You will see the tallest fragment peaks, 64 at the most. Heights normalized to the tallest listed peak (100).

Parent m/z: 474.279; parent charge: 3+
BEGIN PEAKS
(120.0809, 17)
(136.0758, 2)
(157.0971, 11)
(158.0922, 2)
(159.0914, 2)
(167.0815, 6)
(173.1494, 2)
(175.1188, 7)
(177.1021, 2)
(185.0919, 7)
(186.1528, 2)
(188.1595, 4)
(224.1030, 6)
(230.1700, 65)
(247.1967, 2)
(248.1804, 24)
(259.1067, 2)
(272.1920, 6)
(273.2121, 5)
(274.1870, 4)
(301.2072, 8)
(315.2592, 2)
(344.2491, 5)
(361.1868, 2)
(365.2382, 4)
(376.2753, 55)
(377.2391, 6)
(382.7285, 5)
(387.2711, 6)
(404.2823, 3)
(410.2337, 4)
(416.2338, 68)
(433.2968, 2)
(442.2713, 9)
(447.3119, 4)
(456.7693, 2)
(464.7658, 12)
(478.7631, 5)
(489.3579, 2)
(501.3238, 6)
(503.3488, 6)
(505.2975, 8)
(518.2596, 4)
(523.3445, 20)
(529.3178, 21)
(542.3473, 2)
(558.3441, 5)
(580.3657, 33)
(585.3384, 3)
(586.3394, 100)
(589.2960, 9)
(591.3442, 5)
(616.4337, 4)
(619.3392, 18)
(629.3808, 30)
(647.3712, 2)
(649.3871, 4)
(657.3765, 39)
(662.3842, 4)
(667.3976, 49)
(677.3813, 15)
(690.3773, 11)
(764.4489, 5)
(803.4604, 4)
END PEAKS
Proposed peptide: [TMT6plex]-ADIGAPSGFK[TMT6plex] (99%)
Modified residues: a TMT 6/10/11-plex tag on the N-terminus and a TMT 6/10/11-plex tag on K10; Explained intensity: 72%; Cleavages seen: 9 of 9; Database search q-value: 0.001; Protein match: Actin nucleation-promoting factor WAS (WAS, P42768); Position in protein: 236-245; Organism: Homo sapiens
Labelled peaks: y1 (376.2753) | y2 (523.3445) | y3 (580.3657) | y4 (667.3976) | y5 (764.4489) | y5²⁺ (382.7285) | b1 (301.2072) | b2 (416.2338) | b3 (529.3178) | b4 (586.3394) | b5 (657.3765) | y4-H2O (649.3871) | a1 (273.2121) | a3 (501.3238) | a4 (558.3441) | a5 (629.3808) | PS-CO internal (157.0971) | PS-H2O internal (167.0815) | PS internal (185.0919) | immonium F (120.0809) | intact tag (230.1700)

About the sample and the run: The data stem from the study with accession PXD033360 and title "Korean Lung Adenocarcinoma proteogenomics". In terms of species, the sample is from Homo sapiens. Sample conditions: material: lung tissue; clinical group: never-smoker lung adenocarcinoma without EGFR or ALK alteration; extract: tryptic peptides, high-pH reversed-phase fraction, global proteome; fraction: 1. Proteolysis was carried out with trypsin. MS instrument: Q Exactive | fragmentation: HCD.